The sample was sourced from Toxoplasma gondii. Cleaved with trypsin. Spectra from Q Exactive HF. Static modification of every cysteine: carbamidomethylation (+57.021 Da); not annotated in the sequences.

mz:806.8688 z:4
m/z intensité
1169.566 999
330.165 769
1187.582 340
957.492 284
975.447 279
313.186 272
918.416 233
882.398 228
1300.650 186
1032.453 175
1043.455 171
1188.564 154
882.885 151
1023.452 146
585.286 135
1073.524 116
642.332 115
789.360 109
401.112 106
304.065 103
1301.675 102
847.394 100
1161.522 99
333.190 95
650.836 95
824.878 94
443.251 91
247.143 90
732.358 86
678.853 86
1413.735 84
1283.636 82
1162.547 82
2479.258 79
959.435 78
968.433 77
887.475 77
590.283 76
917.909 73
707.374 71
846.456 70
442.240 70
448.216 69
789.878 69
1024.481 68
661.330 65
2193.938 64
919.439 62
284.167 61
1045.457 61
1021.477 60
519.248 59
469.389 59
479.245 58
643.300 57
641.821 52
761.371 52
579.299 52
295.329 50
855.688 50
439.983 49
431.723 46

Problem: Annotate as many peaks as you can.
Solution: {"333.190": "y2", "448.216": "y3", "519.248": "y4", "590.283": "y5", "643.300": "b5", "661.330": "y6", "732.358": "y7", "789.360": "b14 2+", "824.878": "b15 2+", "847.394": "y8", "882.398": "b16 2+", "917.909": "b17 2+", "918.416": "y9", "959.435": "b18-H2O 2+", "968.433": "b18 2+", "975.447": "y10", "1023.452": "b19-H2O 2+", "1032.453": "b19 2+", "1043.455": "b9", "1161.522": "y11", "1162.547": "y23 2+"}

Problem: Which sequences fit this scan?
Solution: ERLEDEEAAPHTAQADATQWGADAAAADWK (almost certain, 99%)
Likely also present: AQIINDAFNLASAHK (2+), giving b3 313.186, y4 442.240, y10 1073.524, y12 1300.650, y13 1413.735